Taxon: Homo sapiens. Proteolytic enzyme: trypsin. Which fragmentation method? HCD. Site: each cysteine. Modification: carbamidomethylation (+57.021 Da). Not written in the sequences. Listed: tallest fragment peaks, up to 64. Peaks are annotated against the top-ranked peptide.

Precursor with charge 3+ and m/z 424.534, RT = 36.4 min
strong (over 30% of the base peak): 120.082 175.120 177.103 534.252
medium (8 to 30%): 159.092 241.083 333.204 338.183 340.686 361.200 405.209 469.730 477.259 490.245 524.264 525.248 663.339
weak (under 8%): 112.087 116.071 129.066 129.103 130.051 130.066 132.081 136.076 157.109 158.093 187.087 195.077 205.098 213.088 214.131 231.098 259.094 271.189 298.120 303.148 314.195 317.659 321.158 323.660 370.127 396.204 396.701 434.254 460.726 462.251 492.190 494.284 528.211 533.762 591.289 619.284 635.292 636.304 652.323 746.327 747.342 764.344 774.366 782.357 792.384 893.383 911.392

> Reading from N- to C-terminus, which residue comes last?
The residue is arginine (R).

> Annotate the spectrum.
175.120 is y1, 494.284 is y3, 340.686 is y4(2+), 405.209 is y5(2+), 469.730 is y6(2+), 534.252 is y7(2+), 205.098 is b2, 157.109 is y1-18, 158.093 is y1-17, 314.195 is y2-17, 477.259 is y3-17, 663.339 is y4-17, 792.384 is y5-17, 460.726 is y6-18(2+), 525.248 is y7-18(2+), 187.087 is b2-18, 177.103 is a2, 231.098 is internal-EE-28, 241.083 is internal-EE-18, 259.094 is internal-EE, 112.087 is imm. R-17, 120.082 is imm. F, 136.076 is imm. Y, 159.092 is imm. W

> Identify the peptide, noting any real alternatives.
GFEEQ[Deamidated]WYRR 0.99

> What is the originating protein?
Beta-glucuronidase (GUSB, P08236), residues 58 to 66.